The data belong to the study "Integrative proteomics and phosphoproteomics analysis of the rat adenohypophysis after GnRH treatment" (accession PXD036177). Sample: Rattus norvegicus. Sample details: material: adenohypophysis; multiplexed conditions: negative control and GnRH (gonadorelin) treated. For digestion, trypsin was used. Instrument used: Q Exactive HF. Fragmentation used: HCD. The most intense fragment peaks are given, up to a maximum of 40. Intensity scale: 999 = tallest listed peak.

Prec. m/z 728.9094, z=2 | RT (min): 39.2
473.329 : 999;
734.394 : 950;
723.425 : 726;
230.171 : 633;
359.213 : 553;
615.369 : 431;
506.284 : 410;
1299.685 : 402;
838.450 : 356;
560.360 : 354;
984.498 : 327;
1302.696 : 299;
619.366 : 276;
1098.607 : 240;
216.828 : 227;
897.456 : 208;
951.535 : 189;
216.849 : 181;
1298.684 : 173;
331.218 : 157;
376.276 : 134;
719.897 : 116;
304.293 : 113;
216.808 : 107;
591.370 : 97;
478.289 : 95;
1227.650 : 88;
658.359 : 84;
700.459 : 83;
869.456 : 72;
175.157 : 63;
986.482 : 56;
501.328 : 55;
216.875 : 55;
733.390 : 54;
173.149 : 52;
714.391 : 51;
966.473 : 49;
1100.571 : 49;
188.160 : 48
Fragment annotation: y1 +K(+229.16) (376.276); y2 +P (473.329); y3 +S (560.360); y4 +Y (723.425); y5 +D (838.450); y6 +I (951.535); y7 +F (1098.607); b1 +(+229.16)-E (359.213); b2 +F (506.284); b3 +I (619.366); b4 +D (734.394); b5 +Y (897.456); b6 +S (984.498); b6-H2O (966.473); a1 (331.218); a2 (478.289); a3 (591.370); a5 (869.456); precursor-H2O(2+) (719.897); intact tag (230.171)
Interpretation: (+229.16)-EFIDYSPK(+229.16)
Confidence: confident
Other contenders: none found
Formula: C63[13C]8H107N11[15N]2O19
Monoisotopic mass: 1455.8015 Da
Mass error: +1.9 ppm
Intensity explained: 72%
Backbone bonds with an ion: 7 of 7
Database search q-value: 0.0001
Source protein: NADH dehydrogenase [ubiquinone] 1 beta subcomplex subunit 5, mitochondrial (Ndufb5, D4A565)
Location: 219-226
Measured neutral mass: 1455.804 Da